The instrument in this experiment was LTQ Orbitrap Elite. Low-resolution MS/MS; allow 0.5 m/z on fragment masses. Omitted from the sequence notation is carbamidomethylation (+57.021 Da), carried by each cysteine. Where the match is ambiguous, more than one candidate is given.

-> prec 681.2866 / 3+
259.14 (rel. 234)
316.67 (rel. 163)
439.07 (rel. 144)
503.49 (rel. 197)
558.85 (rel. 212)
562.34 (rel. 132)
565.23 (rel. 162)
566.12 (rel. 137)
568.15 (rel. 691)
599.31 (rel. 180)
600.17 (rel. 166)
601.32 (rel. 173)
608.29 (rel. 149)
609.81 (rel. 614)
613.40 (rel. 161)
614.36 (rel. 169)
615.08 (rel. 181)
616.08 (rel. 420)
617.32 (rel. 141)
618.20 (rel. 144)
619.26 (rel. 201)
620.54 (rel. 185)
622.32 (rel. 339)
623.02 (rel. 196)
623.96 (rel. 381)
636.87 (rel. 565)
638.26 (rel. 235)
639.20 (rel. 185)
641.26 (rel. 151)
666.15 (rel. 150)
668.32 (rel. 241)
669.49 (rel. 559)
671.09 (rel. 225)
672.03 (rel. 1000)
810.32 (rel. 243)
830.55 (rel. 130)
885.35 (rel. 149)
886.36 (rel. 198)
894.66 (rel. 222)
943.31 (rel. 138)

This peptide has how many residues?
16 amino acid residues.

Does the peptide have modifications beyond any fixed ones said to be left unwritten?
Yep: phosphorylation on S6.

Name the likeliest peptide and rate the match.
RQLLDS(ph)DEEEDDEGRR (confidence 0.99)

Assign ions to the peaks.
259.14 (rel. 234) y4^2+
316.67 (rel. 163) y5^2+
439.07 (rel. 144) unknown
503.49 (rel. 197) y8^2+
558.85 (rel. 212) unknown
562.34 (rel. 132) unknown
565.23 (rel. 162) unknown
566.12 (rel. 137) unknown
568.15 (rel. 691) y9^2+
599.31 (rel. 180) b10-H3PO4^2+
600.17 (rel. 166) unknown
601.32 (rel. 173) unknown
608.29 (rel. 149) b5-H2O
609.81 (rel. 614) unknown
613.40 (rel. 161) unknown
614.36 (rel. 169) y5-H2O
615.08 (rel. 181) unknown
616.08 (rel. 420) unknown
617.32 (rel. 141) unknown
618.20 (rel. 144) unknown
619.26 (rel. 201) unknown
620.54 (rel. 185) unknown
622.32 (rel. 339) unknown
623.02 (rel. 196) unknown
623.96 (rel. 381) unknown
636.87 (rel. 565) unknown
638.26 (rel. 235) unknown
639.20 (rel. 185) unknown
641.26 (rel. 151) unknown
666.15 (rel. 150) unknown
668.32 (rel. 241) unknown
669.49 (rel. 559) unknown
671.09 (rel. 225) unknown
672.03 (rel. 1000) unknown
810.32 (rel. 243) b7-H3PO4
830.55 (rel. 130) y14-H3PO4^2+
885.35 (rel. 149) b15-H3PO4^2+
886.36 (rel. 198) unknown
894.66 (rel. 222) y15-H3PO4^2+
943.31 (rel. 138) y15^2+

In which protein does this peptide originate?
Protein timeless homolog (Timeless, Q9R1X4), residues 1160 to 1175.

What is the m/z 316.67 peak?
m/z 316.67 is y5^2+: the last 5 residues (DEGRR), charge 2+.

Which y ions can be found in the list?
y4, y5, y8, y9 and y15.